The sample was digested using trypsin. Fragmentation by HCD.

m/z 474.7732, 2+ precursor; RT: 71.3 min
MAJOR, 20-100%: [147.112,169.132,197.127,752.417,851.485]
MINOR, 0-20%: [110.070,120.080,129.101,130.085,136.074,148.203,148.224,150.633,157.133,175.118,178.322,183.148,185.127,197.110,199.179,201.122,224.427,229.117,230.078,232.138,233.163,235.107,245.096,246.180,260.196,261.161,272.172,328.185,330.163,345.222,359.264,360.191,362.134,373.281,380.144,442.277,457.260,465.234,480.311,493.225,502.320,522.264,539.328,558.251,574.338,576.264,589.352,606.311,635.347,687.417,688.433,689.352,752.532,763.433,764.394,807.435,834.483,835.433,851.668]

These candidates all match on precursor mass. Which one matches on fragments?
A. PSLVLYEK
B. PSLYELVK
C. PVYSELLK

Answer: C
Tally of matched b and y ions: 2 for A, 4 for B and 11 for C.

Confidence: 99%
What each peak is:
y6	752.417
a2	169.132
y7	851.485
b2	197.127
y1	147.112
immonium Y	136.074
y5	589.352
y1-H2O	129.101
internal-YSEL	493.225
y1-NH3	130.085
b5	576.264
b6	689.352
y3	373.281
y2	260.196
internal-SEL	330.163
b3	360.191
y4	502.320
internal-YSE	380.144
b5-H2O	558.251
internal-YSE-H2O	362.134